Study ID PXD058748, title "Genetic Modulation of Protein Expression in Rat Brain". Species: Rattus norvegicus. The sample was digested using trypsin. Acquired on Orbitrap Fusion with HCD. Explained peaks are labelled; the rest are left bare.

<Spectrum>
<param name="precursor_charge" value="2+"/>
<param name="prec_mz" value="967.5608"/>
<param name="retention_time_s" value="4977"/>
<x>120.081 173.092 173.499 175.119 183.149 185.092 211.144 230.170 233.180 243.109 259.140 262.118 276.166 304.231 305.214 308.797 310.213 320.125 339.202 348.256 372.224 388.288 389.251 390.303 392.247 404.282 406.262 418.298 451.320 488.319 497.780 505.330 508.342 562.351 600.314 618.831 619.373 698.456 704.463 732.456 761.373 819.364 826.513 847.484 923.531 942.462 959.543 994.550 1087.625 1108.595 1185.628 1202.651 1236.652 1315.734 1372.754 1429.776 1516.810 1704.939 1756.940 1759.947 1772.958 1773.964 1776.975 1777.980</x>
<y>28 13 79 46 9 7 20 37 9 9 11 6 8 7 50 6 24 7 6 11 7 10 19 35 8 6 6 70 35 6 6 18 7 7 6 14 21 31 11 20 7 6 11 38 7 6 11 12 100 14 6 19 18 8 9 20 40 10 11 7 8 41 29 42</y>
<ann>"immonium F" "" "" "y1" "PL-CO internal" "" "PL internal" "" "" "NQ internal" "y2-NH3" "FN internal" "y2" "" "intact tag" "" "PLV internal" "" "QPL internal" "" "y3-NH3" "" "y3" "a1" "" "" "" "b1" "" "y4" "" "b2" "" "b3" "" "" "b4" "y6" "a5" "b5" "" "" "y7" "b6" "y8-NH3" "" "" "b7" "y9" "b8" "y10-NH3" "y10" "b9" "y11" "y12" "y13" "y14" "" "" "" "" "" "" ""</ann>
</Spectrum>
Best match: (tmtpro)-LSGGIDFNQPLVITR [very likely, 90%]
Modifications: a TMTpro tag on the N-terminus; Chemical formula: C81[13C]7H145N21[15N]2O25; Theoretical neutral mass: 1933.0958 Da; Bonds covered: 13 of 14; Order not fixed by the main ion series: P10-L11